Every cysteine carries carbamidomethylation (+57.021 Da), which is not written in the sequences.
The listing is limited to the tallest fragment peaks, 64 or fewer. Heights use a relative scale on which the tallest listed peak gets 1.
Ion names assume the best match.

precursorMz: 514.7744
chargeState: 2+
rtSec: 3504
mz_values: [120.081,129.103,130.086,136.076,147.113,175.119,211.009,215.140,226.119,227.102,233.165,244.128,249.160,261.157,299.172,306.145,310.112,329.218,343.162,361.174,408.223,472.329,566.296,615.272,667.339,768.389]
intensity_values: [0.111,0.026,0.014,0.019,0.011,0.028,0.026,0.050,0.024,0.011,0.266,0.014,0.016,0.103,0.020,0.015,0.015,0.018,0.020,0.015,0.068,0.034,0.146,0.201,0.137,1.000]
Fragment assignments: {"147.11": "y_1 +K", "408.22": "y_3 +FN", "566.30": "y_5 +SA", "667.34": "y_6 +T", "261.16": "b_2 +FI", "768.39": "b_7", "129.10": "y_1-18", "130.09": "y_1-17", "244.13": "y_2-17", "233.17": "a_2", "215.14": "internal IT", "306.15": "internal SAF", "361.17": "internal TTSA", "120.08": "immonium F"}
Peptide candidates:
1. FITTSAFNK	99%
Modified residues: none
Formula: C48H73N11O14
Calculated mass: 1027.5338 Da
Cleavages seen: 6 of 8
Protein: Somatomedin-B and thrombospondin type-1 domain-containing protein (SBSPON, Q8IVN8)
Protein positions: 140-148
Taxon: Homo sapiens
Precursor neutral mass: 1027.534 Da

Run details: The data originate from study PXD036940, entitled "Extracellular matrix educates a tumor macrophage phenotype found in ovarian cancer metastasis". Origin (species): Homo sapiens. Experimental condition: clinical group: ovarian cancer metastasis; extract: ECM enrichment, urea solubilization, trypsin digest. The enzyme used for digestion was trypsin. What were the spectra measured on? Q Exactive.